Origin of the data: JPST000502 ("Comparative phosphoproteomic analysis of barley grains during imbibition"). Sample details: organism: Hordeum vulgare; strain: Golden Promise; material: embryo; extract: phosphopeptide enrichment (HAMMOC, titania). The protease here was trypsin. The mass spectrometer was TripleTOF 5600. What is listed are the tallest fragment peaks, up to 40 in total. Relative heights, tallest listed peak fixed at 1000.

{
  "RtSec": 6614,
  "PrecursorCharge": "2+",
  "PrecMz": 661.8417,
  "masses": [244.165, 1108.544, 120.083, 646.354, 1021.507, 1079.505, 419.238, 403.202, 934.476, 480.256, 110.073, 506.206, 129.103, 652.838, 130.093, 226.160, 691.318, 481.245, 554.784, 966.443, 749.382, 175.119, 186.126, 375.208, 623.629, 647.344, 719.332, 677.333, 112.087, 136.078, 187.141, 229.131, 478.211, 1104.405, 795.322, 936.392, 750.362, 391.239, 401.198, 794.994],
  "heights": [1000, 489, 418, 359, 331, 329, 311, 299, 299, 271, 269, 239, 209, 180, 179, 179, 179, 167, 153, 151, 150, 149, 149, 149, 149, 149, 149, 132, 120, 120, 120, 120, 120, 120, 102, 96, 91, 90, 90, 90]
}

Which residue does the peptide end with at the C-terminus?
K = lysine.

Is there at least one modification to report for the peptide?
None to report.

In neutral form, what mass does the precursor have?
The calculation (m/z − 1.00728) × 2 returns 1321.669 Da.

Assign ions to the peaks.
120.083 [imm. F]; 129.103 [y1-18]; 187.141 [a2]; 244.165 [y2]; 391.239 [y3]; 554.784 [y11(2+)]; 646.354 [y6]; 652.838 [p-18(2+)]; 677.333 [b7]; 934.476 [y9]; 1021.507 [y10]; 1079.505 [b11]; 1108.544 [y11]

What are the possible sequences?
{"LTSSGKCPTGFPK": "confident, 99%"}

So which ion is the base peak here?
That peak, m/z 244.165, is y2: the last 2 residues (PK), charge 1+.